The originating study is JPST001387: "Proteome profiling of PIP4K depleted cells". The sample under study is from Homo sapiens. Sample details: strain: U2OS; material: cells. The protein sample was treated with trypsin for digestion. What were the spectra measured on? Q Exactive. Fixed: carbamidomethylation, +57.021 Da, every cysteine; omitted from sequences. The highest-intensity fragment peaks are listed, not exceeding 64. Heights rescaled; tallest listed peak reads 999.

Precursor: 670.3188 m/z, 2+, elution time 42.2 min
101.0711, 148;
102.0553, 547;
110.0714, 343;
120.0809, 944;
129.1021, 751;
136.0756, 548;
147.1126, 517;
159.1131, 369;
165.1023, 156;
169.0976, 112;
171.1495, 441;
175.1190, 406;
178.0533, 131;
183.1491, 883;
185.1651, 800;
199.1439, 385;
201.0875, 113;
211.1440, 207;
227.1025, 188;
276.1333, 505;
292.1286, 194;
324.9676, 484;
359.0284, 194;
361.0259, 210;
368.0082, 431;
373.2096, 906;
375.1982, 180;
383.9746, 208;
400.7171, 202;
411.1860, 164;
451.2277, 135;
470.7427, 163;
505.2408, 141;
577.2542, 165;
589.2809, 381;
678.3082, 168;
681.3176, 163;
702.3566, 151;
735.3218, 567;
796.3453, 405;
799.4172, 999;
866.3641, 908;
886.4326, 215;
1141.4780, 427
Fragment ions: Imm-Q (101.0711); Imm-E (102.0553); Imm-F (120.0809); a2 (171.1495); y1 (175.1190); b2 (199.1439); y3 (375.1982); y5 (577.2542); y6 (678.3082); y7 (735.3218); y8 (866.3641); y10 (1141.4780)
Proposed sequence: VVFQMGTSDAER, probability 99%
Mods: none
Explained intensity: 32%
Bonds covered: 7 of 11
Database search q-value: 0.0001
Protein match: tRNA-dihydrouridine(20) synthase [NAD(P)+]-like (DUS2, Q9NX74)
Location: 84-95
Species: Homo sapiens
Observed mass: 1338.623 Da